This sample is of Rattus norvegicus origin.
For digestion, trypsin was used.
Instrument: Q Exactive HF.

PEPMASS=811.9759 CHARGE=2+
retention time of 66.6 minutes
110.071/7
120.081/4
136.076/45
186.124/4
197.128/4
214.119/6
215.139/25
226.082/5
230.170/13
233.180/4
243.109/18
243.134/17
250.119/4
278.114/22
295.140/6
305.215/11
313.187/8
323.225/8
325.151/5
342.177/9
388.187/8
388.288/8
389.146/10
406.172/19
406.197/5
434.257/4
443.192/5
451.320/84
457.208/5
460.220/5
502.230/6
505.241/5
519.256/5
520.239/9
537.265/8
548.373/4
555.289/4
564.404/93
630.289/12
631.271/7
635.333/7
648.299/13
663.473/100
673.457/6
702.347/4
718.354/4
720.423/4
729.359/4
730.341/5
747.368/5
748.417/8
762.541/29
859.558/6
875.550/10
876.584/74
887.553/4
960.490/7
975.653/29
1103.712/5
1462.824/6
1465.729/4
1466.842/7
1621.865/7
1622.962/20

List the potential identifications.
EIYNQVNVVLK(+304.21)
Est. probability: 0.99
Competing matches: none

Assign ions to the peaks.
136.076 imm(Y)
186.124 int(VN-CO)
214.119 int(VN)
215.139 a2
243.109 int(NQ)
243.134 b2
250.119 int(YN-CO)
278.114 int(YN)
305.215 tag ion
313.187 int(VNV)
342.177 int(NQV)
388.187 b3-H2O
406.172 int(YNQ)
406.197 b3
451.320 y1
502.230 b4-H2O
505.241 int(YNQV)
519.256 int(IYNQ)
520.239 b4
564.404 y2
630.289 b5-H2O
631.271 b5-NH3
648.299 b5
663.473 y3
729.359 b6-H2O
730.341 b6-NH3
747.368 b6
762.541 y4
859.558 y5-NH3
876.584 y5
975.653 y6
1103.712 y7